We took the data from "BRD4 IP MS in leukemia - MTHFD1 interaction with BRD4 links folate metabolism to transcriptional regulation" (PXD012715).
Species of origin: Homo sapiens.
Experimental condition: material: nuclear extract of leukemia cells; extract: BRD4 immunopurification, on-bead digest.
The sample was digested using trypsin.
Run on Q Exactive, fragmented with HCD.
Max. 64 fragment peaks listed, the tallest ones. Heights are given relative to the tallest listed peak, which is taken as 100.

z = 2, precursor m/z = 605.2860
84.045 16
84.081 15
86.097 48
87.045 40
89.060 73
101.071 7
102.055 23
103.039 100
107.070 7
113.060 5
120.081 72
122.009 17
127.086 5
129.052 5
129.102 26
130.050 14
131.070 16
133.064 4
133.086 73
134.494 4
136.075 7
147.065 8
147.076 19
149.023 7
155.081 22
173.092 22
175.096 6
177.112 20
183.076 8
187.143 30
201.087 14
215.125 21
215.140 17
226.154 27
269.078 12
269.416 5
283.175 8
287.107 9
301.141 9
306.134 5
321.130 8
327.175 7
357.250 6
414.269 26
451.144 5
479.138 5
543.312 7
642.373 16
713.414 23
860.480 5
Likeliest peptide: EAC[+45.9877]FAVEGPKL (firm, 98%)
Precursor mass error: +0.4 ppm; Explained intensity: 33%; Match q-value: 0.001; Protein's organism: Bos taurus; Precursor neutral mass: 1208.557 Da; Cleavage: one end was not made by the enzyme
Explained peaks:
- 84.045: immonium E-H2O
- 84.081: immonium K-NH3
- 86.097: immonium L/I
- 102.055: a1
- 120.081: immonium F
- 173.092: a2
- 183.076: b2-H2O
- 201.087: b2
- 283.175: internal GPK
- 357.250: y3
- 414.269: y4
- 479.138: b4-H2O
- 543.312: y5
- 642.373: y6
- 713.414: y7
- 860.480: y8